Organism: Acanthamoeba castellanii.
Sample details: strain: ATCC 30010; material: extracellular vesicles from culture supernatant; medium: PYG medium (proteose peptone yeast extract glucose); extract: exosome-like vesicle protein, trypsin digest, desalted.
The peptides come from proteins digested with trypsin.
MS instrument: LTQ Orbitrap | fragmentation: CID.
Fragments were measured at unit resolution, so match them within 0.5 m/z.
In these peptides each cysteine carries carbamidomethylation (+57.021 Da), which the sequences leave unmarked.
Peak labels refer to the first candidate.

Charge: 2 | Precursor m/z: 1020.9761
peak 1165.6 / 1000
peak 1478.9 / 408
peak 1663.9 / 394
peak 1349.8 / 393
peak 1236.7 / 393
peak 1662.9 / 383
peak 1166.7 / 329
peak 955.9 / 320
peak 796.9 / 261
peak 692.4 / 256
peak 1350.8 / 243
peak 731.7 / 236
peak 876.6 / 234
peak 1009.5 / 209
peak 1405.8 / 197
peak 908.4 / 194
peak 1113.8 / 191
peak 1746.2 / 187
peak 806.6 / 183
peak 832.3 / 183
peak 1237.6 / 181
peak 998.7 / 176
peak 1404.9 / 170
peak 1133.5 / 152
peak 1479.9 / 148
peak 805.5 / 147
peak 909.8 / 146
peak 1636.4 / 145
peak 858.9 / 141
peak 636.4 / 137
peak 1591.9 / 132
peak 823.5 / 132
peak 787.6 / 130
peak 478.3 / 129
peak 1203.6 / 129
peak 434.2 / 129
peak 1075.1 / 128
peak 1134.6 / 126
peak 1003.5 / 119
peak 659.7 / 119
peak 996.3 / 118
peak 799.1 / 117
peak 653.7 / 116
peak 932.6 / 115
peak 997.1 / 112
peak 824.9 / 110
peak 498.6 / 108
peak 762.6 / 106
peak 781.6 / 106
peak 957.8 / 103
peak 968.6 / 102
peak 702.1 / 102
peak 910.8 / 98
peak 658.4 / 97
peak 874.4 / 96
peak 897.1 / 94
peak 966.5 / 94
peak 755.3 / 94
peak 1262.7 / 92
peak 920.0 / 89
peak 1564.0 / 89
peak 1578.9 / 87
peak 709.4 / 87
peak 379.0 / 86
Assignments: y6 692.4; y7 +L 805.5; y8 +A 876.6; y12 1262.7; b4 478.3; b8 908.4; b9 +T 1009.5; b11 +GV 1165.6; b12 +A 1236.7; b13 +L 1349.8; b14 +E 1478.9; b15 +L 1591.9; b16 +A 1662.9; b18(2+) +CS 955.9; a6 636.4; y7-18 or b15-18(2+) 787.6; b11 iso1 1166.7; b12 iso1 1237.6; b13 iso1 1350.8; b14 iso1 1479.9; b16 iso1 1663.9
Rank 1: KYDAADDETGVALELACSL [very high]
Modified residues: only the fixed ones
Monoisotopic mass: 2039.9358 Da
Error: +0.9 ppm
Explained intensity: 51%
Bond coverage: 11 of 18
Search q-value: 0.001
Species: Acanthamoeba castellanii
Precursor neutral mass: 2039.938 Da